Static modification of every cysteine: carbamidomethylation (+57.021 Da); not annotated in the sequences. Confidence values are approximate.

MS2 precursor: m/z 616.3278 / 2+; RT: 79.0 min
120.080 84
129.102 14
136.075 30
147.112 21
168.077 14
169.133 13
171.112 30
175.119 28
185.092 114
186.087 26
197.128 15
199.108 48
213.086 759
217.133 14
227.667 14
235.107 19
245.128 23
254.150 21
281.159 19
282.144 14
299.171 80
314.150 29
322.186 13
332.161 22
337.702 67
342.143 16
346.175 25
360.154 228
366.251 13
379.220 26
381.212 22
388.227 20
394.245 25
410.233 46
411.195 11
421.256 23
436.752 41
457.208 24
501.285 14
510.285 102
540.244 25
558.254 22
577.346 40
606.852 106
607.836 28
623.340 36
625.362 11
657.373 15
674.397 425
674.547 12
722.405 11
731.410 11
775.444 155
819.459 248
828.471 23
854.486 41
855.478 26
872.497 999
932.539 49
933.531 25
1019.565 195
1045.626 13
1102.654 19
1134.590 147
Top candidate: PDFPTPGVVFR
Estimated probability: 99%
Competing matches: -
Molecular formula: C59H86N14O15
Calculated mass: 1230.6397 Da
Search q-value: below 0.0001
From protein: Adenine phosphoribosyltransferase (APRT, P07741)
Protein positions: 17-27
Protein's organism: Homo sapiens
Precursor neutral mass: 1230.641 Da
Peptide ends: one end was not made by the enzyme
Peak assignments: y1 = 175.12; y2 = 322.19; y3 = 421.26; y5 = 577.35; y6 = 674.40; y6^2 = 337.70; y7 = 775.44; y7^2 = 388.23; y8 = 872.50; y8^2 = 436.75; y9 = 1019.57; y9^2 = 510.29; y10 = 1134.59; b2 = 213.09; b3 = 360.15; b4 = 457.21; b5 = 558.25; y6-17 = 657.37; y7-18^2 = 379.22; y8-18 = 854.49; y8-17 = 855.48; y9-18^2 = 501.29; b3-18 = 342.14; b5-18 = 540.24; a2 = 185.09; a3 = 332.16; int(PT-28) = 171.11; int(PT) = 199.11; int(FP-28) = 217.13; int(FP) = 245.13; int(PGV) = 254.15; int(FPT) = 346.18; immonium F = 120.08

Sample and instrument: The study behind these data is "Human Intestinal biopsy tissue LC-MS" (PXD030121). Sample origin: Homo sapiens. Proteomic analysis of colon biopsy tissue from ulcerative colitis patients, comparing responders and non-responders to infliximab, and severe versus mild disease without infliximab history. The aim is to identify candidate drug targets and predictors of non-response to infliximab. Conditions of this sample: material: colon biopsy tissue; clinical group: severe ulcerative colitis; treatment: none (no infliximab history). The protein sample was treated with trypsin for digestion. Recorded with HCD fragmentation (instrument: Orbitrap Exploris 480).